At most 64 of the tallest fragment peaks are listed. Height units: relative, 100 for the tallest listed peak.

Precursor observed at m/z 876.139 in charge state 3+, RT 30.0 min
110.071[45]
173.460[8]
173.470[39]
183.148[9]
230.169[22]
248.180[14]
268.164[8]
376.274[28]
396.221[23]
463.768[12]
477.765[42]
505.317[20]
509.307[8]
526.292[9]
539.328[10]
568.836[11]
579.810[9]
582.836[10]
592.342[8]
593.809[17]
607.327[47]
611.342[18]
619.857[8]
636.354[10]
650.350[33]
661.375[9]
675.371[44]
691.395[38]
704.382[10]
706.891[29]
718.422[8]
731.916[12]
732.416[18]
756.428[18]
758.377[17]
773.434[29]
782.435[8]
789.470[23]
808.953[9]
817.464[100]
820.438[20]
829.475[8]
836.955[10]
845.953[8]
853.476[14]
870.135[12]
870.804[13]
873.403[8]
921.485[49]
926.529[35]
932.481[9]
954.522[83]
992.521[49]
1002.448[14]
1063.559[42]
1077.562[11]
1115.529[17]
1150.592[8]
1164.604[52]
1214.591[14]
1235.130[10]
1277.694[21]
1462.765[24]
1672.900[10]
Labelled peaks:
110.07  immonium H
230.17  intact tag
268.16  internal PLG
376.27  y1
396.22  internal PLGQ
477.77  b6++
505.32  y2
509.31  internal PLGQL
526.29  b7++
582.84  b8++
607.33  b3
611.34  b9++
675.37  b10++
691.40  y3
704.38  b4
731.92  b11++
732.42  b11++ isotope
773.43  b12-H2O++
782.44  b12++
789.47  a5
808.95  b13-H2O++
817.46  b5
820.44  y4
836.96  y13++
853.48  b14++
870.14  precursor-H2O+++
921.49  y5
926.53  a6
954.52  b6
992.52  y6
1063.56  y7
1164.60  y8
1277.69  y9
1462.77  y11
1672.90  y13
Proposed peptide: [TMT6plex]-TFEPLHPLGQLTAATEWEK[TMT6plex] (probable, 90%)
Modifications: a TMT 6/10/11-plex tag on the N-terminus and a TMT 6/10/11-plex tag on K19; Elemental formula: C116[13C]8H190N26[15N]2O34; Calculated monoisotopic mass: 2625.4208 Da; Bonds covered: 16 of 18; Neutral mass: 2625.395 Da; Order not shown by the fragments: T1-E3

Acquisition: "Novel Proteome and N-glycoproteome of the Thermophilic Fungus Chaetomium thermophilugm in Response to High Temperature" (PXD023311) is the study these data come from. The sample derives from Thermochaetoides thermophila. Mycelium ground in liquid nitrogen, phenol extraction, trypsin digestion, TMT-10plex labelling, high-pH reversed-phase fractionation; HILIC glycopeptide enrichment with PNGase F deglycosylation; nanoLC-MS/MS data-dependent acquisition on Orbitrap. The sample: strain: CGMCC 3.17990; material: mycelium; medium: CCM medium; time: 3 days growth; temperature: 30, 50 and 55 °C mixed in one TMT set; fraction: 7. Proteins were digested with trypsin. The measurements used Q Exactive Plus as the mass spectrometer and HCD for fragmentation.